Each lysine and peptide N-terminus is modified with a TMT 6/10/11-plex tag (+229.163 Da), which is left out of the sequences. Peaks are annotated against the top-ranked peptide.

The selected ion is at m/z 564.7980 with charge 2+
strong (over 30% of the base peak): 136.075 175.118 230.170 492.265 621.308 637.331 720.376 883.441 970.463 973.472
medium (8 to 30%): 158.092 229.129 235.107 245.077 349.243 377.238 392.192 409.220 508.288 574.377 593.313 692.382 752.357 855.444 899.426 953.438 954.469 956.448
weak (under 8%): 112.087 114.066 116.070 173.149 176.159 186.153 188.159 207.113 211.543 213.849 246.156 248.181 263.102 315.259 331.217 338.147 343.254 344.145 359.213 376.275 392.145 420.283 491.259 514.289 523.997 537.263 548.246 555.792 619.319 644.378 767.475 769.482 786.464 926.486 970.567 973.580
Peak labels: 112.087: immonium R-NH3; 136.075: immonium Y; 158.092: y1-NH3; 175.118: y1; 207.113: internal-YA-CO; 229.129: y2-NH3; 230.170: tag ion; 235.107: internal-YA; 245.077: internal-DE; 246.156: y2; 344.145: internal-DEV; 349.243: a1; 377.238: b1; 392.192: y3-NH3; 409.220: y3; 491.259: y4-NH3; 492.265: b2; 508.288: y4; 555.792: parent-H2O++; 593.313: a3; 619.319: y5-H2O; 621.308: b3; 637.331: y5; 692.382: a4; 720.376: b4; 752.357: y6; 855.444: a5; 883.441: b5; 926.486: a6; 954.469: b6
Proposed sequence: FDEVYAR
Probability correct: 99%
PTMs: only the fixed ones
Monoisotopic mass: 1127.5814 Da
Share of listed intensity explained: 77%
Bond coverage: 6 of 6
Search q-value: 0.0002
Precursor neutral mass: 1127.581 Da

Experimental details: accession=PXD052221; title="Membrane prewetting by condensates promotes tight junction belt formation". The sample originates from Canis lupus familiaris. Protein cleavage by trypsin. The experiment used Orbitrap Fusion Lumos as its mass spectrometer.